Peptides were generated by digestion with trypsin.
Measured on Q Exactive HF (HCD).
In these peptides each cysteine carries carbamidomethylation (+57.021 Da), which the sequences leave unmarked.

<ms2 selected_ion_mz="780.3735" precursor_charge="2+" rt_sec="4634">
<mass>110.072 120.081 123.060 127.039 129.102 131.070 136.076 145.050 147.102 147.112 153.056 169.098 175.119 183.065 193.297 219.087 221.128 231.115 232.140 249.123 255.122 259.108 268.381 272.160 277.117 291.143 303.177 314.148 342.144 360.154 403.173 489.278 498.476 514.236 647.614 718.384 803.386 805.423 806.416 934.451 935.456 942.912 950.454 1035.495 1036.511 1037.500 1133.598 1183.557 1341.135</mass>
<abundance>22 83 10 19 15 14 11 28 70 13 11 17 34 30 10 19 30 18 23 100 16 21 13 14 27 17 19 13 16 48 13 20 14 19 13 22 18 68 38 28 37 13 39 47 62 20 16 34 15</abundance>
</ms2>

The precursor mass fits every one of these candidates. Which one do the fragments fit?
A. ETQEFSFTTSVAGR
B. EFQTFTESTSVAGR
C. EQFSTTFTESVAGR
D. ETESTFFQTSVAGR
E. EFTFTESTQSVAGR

Best fit: E

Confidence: 99%
What each peak is:
- 120.081: imm. F
- 175.119: y1
- 232.140: y2
- 249.123: a2
- 259.108: b2-H2O
- 277.117: b2
- 303.177: y3
- 360.154: b3-H2O
- 489.278: y5
- 718.384: y7
- 805.423: y8
- 934.451: y9
- 1035.495: y10